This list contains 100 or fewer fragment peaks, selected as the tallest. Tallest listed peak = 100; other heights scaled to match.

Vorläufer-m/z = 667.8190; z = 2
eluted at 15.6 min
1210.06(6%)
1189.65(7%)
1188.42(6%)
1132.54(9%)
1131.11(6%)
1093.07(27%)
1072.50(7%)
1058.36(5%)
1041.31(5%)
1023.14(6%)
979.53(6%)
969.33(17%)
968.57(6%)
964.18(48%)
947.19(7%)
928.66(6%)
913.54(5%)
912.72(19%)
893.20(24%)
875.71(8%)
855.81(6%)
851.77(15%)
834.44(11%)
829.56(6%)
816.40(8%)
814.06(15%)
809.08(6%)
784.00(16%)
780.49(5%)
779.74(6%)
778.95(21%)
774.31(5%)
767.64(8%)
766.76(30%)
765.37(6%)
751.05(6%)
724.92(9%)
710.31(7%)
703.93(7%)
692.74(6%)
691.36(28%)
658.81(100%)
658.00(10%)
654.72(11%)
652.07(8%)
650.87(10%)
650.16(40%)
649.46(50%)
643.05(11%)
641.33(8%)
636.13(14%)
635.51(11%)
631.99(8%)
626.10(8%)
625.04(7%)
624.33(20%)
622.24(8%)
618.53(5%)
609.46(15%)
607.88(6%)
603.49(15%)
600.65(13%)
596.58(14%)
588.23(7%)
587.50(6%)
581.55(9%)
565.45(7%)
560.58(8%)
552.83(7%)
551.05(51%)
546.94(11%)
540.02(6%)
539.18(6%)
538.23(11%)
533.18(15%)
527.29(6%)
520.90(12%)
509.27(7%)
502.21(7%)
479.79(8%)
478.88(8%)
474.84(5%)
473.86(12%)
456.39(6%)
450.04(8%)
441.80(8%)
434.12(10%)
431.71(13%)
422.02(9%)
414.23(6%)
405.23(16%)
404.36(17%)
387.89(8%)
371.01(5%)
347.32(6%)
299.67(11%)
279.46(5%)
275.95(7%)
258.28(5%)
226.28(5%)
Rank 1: AAVEANDLEQM[Oxidation]K - confident
Formula: C54H91N15O22S
Explained intensity: 31%
Residues whose order the peaks leave open: D7-L8
Fragment matches:
275.95  y2-H2O
371.01  b4
422.02  y3
441.80  b5
546.94  y9++
551.05  y4
596.58  y10++
631.99  y11++
658.81  precursor-H2O++
778.95  y6
784.00  b8
893.20  y7
947.19  y8-NH3
964.18  y8
1023.14  b10-H2O
1041.31  b10
1093.07  y9
1188.42  b11

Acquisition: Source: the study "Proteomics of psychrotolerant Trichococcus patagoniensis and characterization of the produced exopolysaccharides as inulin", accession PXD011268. The sample material stems from Trichococcus patagoniensis. Sample conditions: strain: DSM 18806T; material: cells; treatment: growth at 30 °C; extract: French press lysate, in-gel tryptic digest; fraction: gel slice a. Protein cleavage by trypsin. MS/MS on LTQ Orbitrap, fragmentation by CID. Fragment tolerance: 0.5 m/z.